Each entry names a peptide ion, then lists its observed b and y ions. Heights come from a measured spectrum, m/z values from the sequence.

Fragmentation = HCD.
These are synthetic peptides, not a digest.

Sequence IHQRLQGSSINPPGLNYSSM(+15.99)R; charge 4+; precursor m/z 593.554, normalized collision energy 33
175.1190 | 80 = y1,
251.1503 | 320 = b2,
322.1544 | 10 = y2,
330.1445 | 20 = y5++,
379.2088 | 50 = b3,
388.7299 | 50 = b6++,
409.1864 | 90 = y3,
417.2407 | 40 = b7++,
460.7567 | 120 = b8++,
496.2184 | 300 = y4,
504.2727 | 630 = b9++,
520.7451 | 130 = y9++,
535.3099 | 30 = b4,
560.8147 | 230 = b10++,
569.2715 | 560 = y10++,
617.8362 | 1000 = b11++,
648.3940 | 30 = b5,
659.2817 | 210 = y5,
666.3625 | 60 = b12++,
714.8890 | 20 = b13++,
743.3997 | 80 = b14++,
773.3246 | 250 = y6,
776.4526 | 90 = b6,
799.9417 | 20 = b15++,
833.4741 | 30 = b7,
856.9632 | 10 = b16++,
862.4070 | 30 = y16++,
886.4088 | 40 = y7,
920.5061 | 30 = b8,
943.4302 | 150 = y8,
1007.5381 | 110 = b9,
1040.4829 | 190 = y9,
1120.6222 | 90 = b10,
1234.6650 | 160 = b11

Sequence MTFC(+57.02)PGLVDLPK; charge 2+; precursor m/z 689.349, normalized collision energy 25
147.1128 | 10 = y1,
233.0954 | 120 = b2,
244.1656 | 110 = y2,
357.2496 | 40 = y3,
380.1638 | 60 = b3,
419.7553 | 50 = y8++,
472.2766 | 50 = y4,
499.7706 | 150 = y9++,
540.1945 | 120 = b4,
571.3450 | 40 = y5,
573.3048 | 110 = y10++,
623.8287 | 40 = y11++,
741.4505 | 50 = y7,
807.3528 | 10 = b7,
838.5033 | 1000 = y8,
998.5339 | 230 = y9,
1134.5322 | 20 = b10,
1145.6023 | 200 = y10,
1246.6500 | 50 = y11

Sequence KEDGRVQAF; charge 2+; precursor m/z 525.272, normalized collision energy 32
166.0863 | 184 = y1,
237.1234 | 92 = y2,
258.1448 | 46 = b2,
343.1850 | 11 = b6++,
365.1819 | 23 = y3,
373.1718 | 57 = b3,
407.2143 | 115 = b7++,
442.7329 | 126 = b8++,
586.2944 | 23 = b5,
677.3729 | 356 = y6,
792.3999 | 770 = y7,
813.4213 | 69 = b7,
884.4584 | 34 = b8,
921.4424 | 1000 = y8

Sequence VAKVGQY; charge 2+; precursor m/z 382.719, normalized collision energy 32
171.1128 | 280 = b2,
182.0812 | 440 = y1,
299.2078 | 370 = b3,
310.1397 | 110 = y2,
398.2762 | 130 = b4,
466.2296 | 140 = y4,
594.3246 | 660 = y5,
665.3617 | 1000 = y6

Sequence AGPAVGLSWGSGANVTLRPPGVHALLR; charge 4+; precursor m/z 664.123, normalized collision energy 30
129.0659 | 1000 = b2,
175.1190 | 100 = y1,
226.1186 | 170 = b3,
288.2030 | 30 = y2,
297.1557 | 310 = b4,
305.1952 | 50 = y5++,
396.2242 | 210 = b5,
401.2871 | 20 = y3,
431.7665 | 20 = y8++,
453.2456 | 60 = b6,
472.3242 | 30 = y4,
476.9648 | 30 = y13+++,
480.2929 | 40 = y9++,
514.9791 | 20 = y14+++,
538.6581 | 10 = y15+++,
558.3434 | 60 = y10++,
566.3297 | 70 = b7,
586.6760 | 20 = y17+++,
605.6831 | 30 = y18+++,
609.3831 | 120 = y5,
614.8855 | 110 = y11++,
653.3617 | 40 = b8,
665.4093 | 540 = y12++,
667.7095 | 120 = y19+++,
696.7202 | 80 = y20+++,
708.4515 | 180 = y6,
714.9435 | 190 = y13++,
753.4221 | 30 = y22+++,
765.4730 | 470 = y7,
771.9650 | 320 = y14++,
786.4449 | 20 = y23+++,
807.4835 | 90 = y15++,
835.9943 | 270 = y16++,
862.5258 | 630 = y8,
879.5103 | 280 = y17++,
896.4625 | 10 = b10,
908.0210 | 1000 = y18++,
959.5785 | 550 = y9,
1001.0607 | 170 = y19++,
1044.5767 | 150 = y20++,
1115.6796 | 40 = y10,
1129.6295 | 20 = y22++

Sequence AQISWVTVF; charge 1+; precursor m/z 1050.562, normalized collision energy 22
200.1030 | 38 = b2,
265.1547 | 25 = y2,
313.1870 | 88 = b3,
366.2024 | 25 = y3,
400.2191 | 88 = b4,
465.2708 | 38 = y4,
586.2984 | 300 = b5,
651.3501 | 137 = y5,
685.3668 | 1000 = b6,
738.3821 | 62 = y6,
786.4145 | 538 = b7,
851.4662 | 50 = y7,
885.4828 | 825 = b8

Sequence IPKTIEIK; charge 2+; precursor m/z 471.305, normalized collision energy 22
147.1128 | 40 = y1,
211.1441 | 60 = b2,
260.1969 | 180 = y2,
339.2391 | 20 = b3,
366.2367 | 140 = y6++,
414.7631 | 1000 = y7++,
603.3712 | 40 = y5,
682.4134 | 100 = b6,
731.4662 | 80 = y6,
795.4974 | 30 = b7,
828.5189 | 110 = y7